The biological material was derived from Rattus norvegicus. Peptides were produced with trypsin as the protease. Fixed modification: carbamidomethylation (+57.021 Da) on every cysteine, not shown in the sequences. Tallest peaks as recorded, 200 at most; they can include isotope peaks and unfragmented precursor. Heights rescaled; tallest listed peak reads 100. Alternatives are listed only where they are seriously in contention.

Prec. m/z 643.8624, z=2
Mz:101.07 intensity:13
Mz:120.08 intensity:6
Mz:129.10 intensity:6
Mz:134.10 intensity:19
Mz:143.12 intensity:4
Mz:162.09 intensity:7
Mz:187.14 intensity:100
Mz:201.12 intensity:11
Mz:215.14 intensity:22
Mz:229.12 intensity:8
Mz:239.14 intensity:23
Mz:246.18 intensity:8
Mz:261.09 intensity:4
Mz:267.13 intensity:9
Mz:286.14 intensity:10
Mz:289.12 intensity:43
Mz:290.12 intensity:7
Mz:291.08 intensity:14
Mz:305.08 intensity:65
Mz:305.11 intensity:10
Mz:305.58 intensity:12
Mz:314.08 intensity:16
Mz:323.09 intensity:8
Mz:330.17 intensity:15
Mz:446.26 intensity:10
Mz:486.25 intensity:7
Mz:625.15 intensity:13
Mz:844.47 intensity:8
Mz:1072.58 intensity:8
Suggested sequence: TLDLDGIIAEVK
Certainty: 0.90
Next best: none
Modifications: none
Theoretical neutral mass: 1285.7129 Da
Neutral mass: 1285.710 Da
What each peak is:
- y2, 246.18
- y4, 446.26
- y8, 844.47
- y10, 1072.58
- b2, 215.14
- b3, 330.17
- y1-18, 129.10
- a2, 187.14
- int LDG, 286.14